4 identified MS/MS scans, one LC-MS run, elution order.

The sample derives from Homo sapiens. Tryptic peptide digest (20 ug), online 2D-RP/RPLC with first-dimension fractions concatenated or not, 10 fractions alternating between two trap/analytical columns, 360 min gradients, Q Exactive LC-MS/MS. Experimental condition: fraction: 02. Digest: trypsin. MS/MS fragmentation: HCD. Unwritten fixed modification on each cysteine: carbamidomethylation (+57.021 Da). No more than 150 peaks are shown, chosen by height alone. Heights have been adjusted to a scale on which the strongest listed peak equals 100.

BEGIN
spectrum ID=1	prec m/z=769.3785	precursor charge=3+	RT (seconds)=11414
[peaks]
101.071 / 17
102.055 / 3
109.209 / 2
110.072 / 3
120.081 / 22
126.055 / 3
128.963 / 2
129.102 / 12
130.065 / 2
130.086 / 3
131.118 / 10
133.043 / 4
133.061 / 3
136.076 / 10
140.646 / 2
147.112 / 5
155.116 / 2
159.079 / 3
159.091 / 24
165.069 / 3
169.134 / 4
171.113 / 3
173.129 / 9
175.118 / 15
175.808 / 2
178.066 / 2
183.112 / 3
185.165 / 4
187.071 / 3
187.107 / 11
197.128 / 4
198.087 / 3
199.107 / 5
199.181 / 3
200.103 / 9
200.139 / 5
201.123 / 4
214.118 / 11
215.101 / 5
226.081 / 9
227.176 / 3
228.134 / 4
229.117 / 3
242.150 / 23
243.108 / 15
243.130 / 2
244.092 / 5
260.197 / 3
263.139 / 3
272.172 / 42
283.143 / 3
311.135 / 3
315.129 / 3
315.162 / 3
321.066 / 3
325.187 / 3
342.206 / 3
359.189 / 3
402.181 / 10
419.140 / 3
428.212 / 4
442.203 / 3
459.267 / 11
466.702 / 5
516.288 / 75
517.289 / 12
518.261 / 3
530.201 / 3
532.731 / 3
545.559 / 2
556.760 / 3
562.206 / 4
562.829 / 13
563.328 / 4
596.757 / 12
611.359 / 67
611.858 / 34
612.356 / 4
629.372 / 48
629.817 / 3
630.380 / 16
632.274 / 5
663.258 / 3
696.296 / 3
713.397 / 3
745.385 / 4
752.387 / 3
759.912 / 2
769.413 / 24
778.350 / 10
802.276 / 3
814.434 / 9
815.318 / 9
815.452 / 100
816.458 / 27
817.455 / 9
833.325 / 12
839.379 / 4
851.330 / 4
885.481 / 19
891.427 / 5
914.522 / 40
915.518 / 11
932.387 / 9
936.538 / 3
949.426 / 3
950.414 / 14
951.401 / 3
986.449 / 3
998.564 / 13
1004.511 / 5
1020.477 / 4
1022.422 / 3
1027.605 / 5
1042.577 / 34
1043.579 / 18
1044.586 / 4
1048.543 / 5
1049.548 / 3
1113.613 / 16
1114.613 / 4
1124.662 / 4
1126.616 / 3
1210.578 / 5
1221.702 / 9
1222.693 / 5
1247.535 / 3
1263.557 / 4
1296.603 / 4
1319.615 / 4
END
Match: IQCCTSTVNQAQVWIGGNLR picked at isotope +1 (0.90)
Share of listed intensity explained: 52%
Protein: Proteoglycan 3 (PRG3, Q9Y2Y8)
Residues the ladder does not order: I1-Q2, S6-T7, N9-Q10, G17-L19
Fragment annotation: 101.071 is Q immonium; 133.043 is C(cam) immonium; 159.091 is W immonium; 171.113 is IG internal; 173.129 is TV-CO internal; 175.118 is y(1); 183.112 is TV-H2O internal; 200.103 is QA internal; 200.139 is QV-CO internal; 201.123 is TV internal; 214.118 is VN internal; 228.134 is QV internal; 242.150 is b(2); 243.108 is NQ internal; 321.066 is CC internal; 402.181 is b(3); 442.203 is NQAQ internal; 459.267 is y(4); 516.288 is y(5); 517.289 is y(5) M+1; 562.206 is b(4); 629.372 is y(6); 630.380 is y(6) M+1; 663.258 is b(5); 815.452 is y(7); 816.458 is y(7) M+1; 817.455 is y(7) M+2; 833.325 is b(7)-H2O; 851.330 is b(7); 914.522 is y(8); 915.518 is y(8) M+1; 932.387 is b(8)-H2O; 950.414 is b(8); 1042.577 is y(9); 1043.579 is y(9) M+1; 1044.586 is y(9) M+2; 1113.613 is y(10); 1114.613 is y(10) M+1; 1263.557 is b(11)

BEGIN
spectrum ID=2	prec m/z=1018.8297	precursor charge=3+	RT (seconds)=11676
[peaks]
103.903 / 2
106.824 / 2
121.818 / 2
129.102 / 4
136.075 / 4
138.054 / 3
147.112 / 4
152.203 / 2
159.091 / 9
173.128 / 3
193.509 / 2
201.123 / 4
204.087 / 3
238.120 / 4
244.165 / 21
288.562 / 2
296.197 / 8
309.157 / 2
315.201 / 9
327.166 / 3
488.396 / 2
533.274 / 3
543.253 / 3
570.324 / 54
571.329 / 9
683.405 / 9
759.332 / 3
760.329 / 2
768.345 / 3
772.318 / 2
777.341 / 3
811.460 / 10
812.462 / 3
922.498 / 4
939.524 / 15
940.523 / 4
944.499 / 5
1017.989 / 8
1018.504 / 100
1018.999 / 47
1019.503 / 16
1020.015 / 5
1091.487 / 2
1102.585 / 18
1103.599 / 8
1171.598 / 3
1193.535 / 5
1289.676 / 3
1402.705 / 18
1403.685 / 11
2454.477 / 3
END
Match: VTISCSGSSSNIGSNTVNWYQQLPGTAPK picked at isotope +1 (0.90)
Share of listed intensity explained: 47%
Protein: Immunoglobulin lambda variable 1-44 (IGLV1-44, P01699)
Residues the ladder does not order: V1-T2, I3-I12, G13-V17, N18-W19, P24-T26
Fragment annotation: 129.102 is y(1)-H2O; 136.075 is Y immonium; 147.112 is y(1); 159.091 is W immonium; 173.128 is a(2); 201.123 is b(2); 244.165 is y(2); 296.197 is b(3)-H2O; 315.201 is y(3); 327.166 is PGTA internal; 543.253 is b(5)-H2O; 570.324 is y(6); 571.329 is y(6) M+1; 683.405 is y(7); 811.460 is y(8); 812.462 is y(8) M+1; 922.498 is y(9)-NH3; 939.524 is y(9); 940.523 is y(9) M+1; 1102.585 is y(10); 1193.535 is b(12); 1402.705 is y(12)

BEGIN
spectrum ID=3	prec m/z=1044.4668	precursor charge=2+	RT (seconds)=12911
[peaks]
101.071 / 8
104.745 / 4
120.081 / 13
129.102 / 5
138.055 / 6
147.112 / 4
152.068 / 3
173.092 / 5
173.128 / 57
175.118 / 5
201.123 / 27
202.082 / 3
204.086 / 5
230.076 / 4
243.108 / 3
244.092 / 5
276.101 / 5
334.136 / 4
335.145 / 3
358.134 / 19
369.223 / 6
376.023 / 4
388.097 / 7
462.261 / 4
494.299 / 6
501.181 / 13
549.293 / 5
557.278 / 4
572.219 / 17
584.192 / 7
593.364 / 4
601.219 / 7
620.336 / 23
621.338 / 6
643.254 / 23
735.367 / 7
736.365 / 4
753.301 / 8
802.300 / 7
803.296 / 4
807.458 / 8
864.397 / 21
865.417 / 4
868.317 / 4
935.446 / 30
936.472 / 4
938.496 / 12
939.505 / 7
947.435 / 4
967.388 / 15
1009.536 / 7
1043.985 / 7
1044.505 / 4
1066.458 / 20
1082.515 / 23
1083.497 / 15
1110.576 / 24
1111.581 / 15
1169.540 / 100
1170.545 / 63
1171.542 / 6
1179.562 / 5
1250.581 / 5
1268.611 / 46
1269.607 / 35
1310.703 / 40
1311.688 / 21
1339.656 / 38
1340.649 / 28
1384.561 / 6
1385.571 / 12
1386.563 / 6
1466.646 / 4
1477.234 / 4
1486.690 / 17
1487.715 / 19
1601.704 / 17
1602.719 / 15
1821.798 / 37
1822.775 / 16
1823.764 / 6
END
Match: GANDQDFAVSFAEDASSSLR picked at isotope +1 (0.90)
Share of listed intensity explained: 57%
Protein: Defensin-6 (DEFA6, Q01524)
Residues the ladder does not order: G1-N3, Q5-D6, S17-L19
Fragment annotation: 101.071 is a(2); 120.081 is F immonium; 173.128 is SL-CO internal; 175.118 is y(1); 201.123 is SL internal; 202.082 is ND-CO internal; 230.076 is ND internal; 243.108 is b(3); 244.092 is DQ internal; 334.136 is DFA internal; 358.134 is b(4); 462.261 is y(4); 549.293 is y(5); 584.192 is b(6)-NH3; 601.219 is b(6); 620.336 is y(6); 621.338 is y(6) M+1; 735.367 is y(7); 736.365 is y(7) M+1; 802.300 is b(8)-NH3; 803.296 is b(8)-NH3 M+1; 864.397 is y(8); 865.417 is y(16)^2; 935.446 is y(9); 1082.515 is y(10); 1169.540 is y(11); 1170.545 is y(11) M+1; 1171.542 is y(11) M+2; 1250.581 is y(12)-H2O; 1268.611 is y(12); 1269.607 is y(12) M+1; 1339.656 is y(13); 1340.649 is y(13) M+1; 1486.690 is y(14)

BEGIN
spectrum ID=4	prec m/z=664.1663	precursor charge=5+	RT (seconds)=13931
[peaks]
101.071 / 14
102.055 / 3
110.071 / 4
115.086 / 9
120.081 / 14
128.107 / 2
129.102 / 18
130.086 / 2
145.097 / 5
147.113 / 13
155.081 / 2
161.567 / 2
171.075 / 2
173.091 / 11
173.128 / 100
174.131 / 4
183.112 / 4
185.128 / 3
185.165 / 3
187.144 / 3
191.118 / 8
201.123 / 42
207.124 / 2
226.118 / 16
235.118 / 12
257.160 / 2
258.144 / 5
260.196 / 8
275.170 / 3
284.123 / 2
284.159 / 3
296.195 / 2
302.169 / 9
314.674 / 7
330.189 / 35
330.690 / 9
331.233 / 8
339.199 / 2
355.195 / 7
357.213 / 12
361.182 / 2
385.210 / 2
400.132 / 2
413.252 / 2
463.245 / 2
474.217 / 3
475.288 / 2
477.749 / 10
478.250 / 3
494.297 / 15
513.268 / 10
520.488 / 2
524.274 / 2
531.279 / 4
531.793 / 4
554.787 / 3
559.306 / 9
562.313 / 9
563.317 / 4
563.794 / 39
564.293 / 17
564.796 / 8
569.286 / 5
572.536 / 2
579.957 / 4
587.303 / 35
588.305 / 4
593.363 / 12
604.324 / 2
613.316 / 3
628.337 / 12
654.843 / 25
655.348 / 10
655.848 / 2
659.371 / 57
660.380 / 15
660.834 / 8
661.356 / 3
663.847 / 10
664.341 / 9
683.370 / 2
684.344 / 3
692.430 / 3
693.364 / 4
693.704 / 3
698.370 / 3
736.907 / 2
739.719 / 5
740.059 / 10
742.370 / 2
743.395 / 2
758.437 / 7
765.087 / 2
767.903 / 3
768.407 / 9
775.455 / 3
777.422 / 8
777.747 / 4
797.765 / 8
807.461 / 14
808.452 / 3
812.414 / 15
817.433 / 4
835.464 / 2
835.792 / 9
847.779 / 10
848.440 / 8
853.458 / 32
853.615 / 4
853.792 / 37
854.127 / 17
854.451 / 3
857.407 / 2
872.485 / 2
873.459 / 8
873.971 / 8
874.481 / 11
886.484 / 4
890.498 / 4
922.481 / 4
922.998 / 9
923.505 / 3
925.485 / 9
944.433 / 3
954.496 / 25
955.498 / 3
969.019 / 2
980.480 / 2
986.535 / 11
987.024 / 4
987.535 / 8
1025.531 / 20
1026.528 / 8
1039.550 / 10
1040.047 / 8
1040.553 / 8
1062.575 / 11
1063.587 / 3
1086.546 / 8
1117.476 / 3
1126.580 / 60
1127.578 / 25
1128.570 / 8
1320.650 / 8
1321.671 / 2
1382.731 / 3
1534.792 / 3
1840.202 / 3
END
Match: KTDELPQLVTLPHPNLHGPEILDVPSTVQK picked at isotope +1 (0.90)
Share of listed intensity explained: 44%
Protein: Fibronectin (FN1, P02751)
Residues the ladder does not order: K1-D3, V9-L11, P12-H13, N15-H17, G18-E20, T27-V28
Fragment annotation: 101.071 is Q immonium; 102.055 is E immonium; 110.071 is H immonium; 129.102 is y(1)-H2O; 130.086 is y(1)-NH3; 147.113 is y(1); 173.091 is b(3)^2; 257.160 is y(2)-H2O; 258.144 is y(2)-NH3; 275.170 is y(2); 284.123 is GPE internal; 284.159 is VPS internal; 330.189 is y(6)^2; 330.690 is y(6)^2 M+1; 339.199 is LPQ internal; 357.213 is y(3)-NH3; 463.245 is b(8)^2; 474.217 is b(4); 475.288 is y(4); 513.268 is PSTVQ internal; 554.787 is b(10)-NH3^2; 559.306 is a(5); 562.313 is y(5); 563.317 is y(5) M+1; 569.286 is b(5)-H2O; 587.303 is b(5); 588.305 is b(5) M+1; 654.843 is y(12)-NH3^2; 655.348 is y(12)-NH3^2 M+1; 655.848 is y(12)-NH3^2 M+2; 659.371 is y(6); 660.380 is y(6) M+1; 683.370 is y(13)-NH3^2; 684.344 is b(6); 693.364 is y(19)^3; 693.704 is y(19)^3 M+1; 736.907 is b(13)^2; 739.719 is b(20)^3; 740.059 is b(20)^3 M+1; 758.437 is y(7); 777.422 is b(21)^3; 797.765 is y(22)^3; 808.452 is y(15)-NH3^2; 812.414 is b(7); 835.464 is y(23)^3; 835.792 is y(23)^3 M+1; 853.458 is b(23)^3; 853.792 is b(23)^3 M+1; 854.127 is b(23)^3 M+2; 873.459 is y(8); 873.971 is y(16)^2; 886.484 is b(24)^3; 890.498 is b(16)-NH3^2; 922.481 is y(17)^2; 925.485 is b(8); 986.535 is y(9); 987.024 is b(18)-H2O^2; 987.535 is b(18)-H2O^2 M+1; 1039.550 is y(19)^2; 1040.047 is y(19)^2 M+1; 1040.553 is y(19)^2 M+2; 1382.731 is y(13); 1534.792 is y(28)-H2O^2